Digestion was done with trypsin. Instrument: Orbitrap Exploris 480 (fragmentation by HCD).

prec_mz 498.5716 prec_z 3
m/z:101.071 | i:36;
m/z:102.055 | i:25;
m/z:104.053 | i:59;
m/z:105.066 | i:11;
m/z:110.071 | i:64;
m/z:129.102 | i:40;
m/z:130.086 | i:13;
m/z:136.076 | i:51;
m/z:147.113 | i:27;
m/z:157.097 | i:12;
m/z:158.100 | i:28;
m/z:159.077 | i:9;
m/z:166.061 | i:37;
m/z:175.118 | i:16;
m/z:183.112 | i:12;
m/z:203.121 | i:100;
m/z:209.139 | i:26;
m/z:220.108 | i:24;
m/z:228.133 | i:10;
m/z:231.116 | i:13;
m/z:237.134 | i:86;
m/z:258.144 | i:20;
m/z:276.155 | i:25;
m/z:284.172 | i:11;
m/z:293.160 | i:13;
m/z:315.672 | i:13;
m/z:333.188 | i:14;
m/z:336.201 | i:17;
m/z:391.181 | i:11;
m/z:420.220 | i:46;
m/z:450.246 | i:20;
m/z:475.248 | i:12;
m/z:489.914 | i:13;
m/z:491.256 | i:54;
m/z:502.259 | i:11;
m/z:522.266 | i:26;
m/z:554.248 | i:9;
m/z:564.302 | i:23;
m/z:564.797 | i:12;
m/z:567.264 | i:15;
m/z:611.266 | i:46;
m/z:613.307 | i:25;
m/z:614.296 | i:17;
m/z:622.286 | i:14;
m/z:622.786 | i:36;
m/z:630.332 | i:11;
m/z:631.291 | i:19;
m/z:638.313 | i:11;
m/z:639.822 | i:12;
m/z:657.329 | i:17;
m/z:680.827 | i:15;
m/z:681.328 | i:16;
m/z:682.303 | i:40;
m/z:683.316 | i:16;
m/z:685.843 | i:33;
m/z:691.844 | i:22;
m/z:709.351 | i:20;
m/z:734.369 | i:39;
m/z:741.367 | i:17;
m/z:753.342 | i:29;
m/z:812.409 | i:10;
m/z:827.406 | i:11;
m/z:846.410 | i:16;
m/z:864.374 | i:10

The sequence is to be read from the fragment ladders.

The precursor's neutral mass is 1492.693 Da, given m/z 498.5716 and charge 3+.

From a start of water plus a proton (19.018), the y ions read from the C-terminal end:
y1 147.113: +128.095 = K
y2 276.155: +129.042 = E
y3 391.181: +115.026 = D
y4 554.248: +163.067 = Y
y5 611.266: +57.018 = G
y6 682.303: +71.037 = A
y7 753.342: +71.039 = A
Delta (MH+ - last y): 740.36 = an open gap

b ladder, read from the N-terminal end, beginning with a proton (1.007):
b 450.246: +449.239 = an open gap
b 613.307: +163.061 = Y
b 741.367: +128.060 = Q
b 812.409: +71.042 = A

So far the sequence reads <449.239>YQAAGYDEK, with masses in place of the unread parts.

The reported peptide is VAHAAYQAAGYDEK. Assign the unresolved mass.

The gap of 449.239 is VAHAA, calculated 449.239.
Calculated mass 1492.695 Da; observed 1492.693 Da.

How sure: 0.95
Peaks accounted for:
ion	m/z
immonium Q	101.071
immonium E	102.055
immonium H	110.071
y1-H2O	129.102
y1-NH3	130.086
immonium Y	136.076
y1	147.113
y2-H2O	258.144
y2	276.155
y3	391.181
b5	450.246
y4	554.248
y5	611.266
b6	613.307
y6	682.303
b7	741.367
y7	753.342
b8	812.409
y8-NH3	864.374
Likely interfering peptide: VHVGEPGGEHRETIASASR, 4+, precursor 498.00. Ions: y1 175.118, b2 237.134, y3 333.188, b3 336.201, y4 420.220, y5 491.256, b5 522.266